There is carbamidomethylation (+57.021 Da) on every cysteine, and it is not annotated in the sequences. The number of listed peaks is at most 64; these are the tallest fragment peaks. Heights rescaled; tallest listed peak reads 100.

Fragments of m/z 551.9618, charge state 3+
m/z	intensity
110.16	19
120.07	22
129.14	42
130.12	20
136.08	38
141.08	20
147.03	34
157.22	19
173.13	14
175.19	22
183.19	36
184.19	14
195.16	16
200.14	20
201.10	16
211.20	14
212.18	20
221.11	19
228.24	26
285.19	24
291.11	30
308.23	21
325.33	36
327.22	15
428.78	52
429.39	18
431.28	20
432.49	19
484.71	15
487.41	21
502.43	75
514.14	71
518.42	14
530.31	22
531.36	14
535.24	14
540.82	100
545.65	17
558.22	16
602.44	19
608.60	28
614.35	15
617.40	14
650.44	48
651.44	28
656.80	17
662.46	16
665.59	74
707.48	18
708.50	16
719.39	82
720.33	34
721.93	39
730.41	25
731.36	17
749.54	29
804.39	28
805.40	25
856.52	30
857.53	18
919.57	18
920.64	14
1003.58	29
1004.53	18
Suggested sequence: NPLNLVFHGGSGSNLK
Confidence: firm
Could also be: -
Theoretical neutral mass: 1652.8635 Da
Bonds covered: 10 of 15
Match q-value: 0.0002
Source protein: Fructose-bisphosphate aldolase class 2 (fbaA, P57526)
Order not shown by the fragments: L5-V6, G10-S11, G12-L15
Assignments:
719.39	y8
502.43	y10++
665.59	y13++
514.14	y15+++
428.78	y9++
129.14	y1-H2O
721.93	y14++
325.33	b3
147.03	y1
720.33	y8 M+1
856.52	y9
1003.58	y10
608.60	y12++
120.07	imm. F
308.23	b3-NH3
212.18	b2
110.16	imm. H
857.53	y9 M+1
1004.53	y10 M+1
195.16	b2-NH3
662.46	y7
518.42	y5

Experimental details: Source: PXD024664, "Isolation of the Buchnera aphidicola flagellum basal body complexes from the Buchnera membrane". The sample under study is from Buchnera aphidicola str. APS (Acyrthosiphon pisum). Sample conditions: strain: APS (symbiont of Acyrthosiphon pisum); material: Buchnera cells isolated from pea aphids; host: Acyrthosiphon pisum line LSR1, 4th instar. Peptides were produced with trypsin as the protease. Spectra from Orbitrap Fusion. Fragment masses are of low resolution, good to about 0.5 m/z.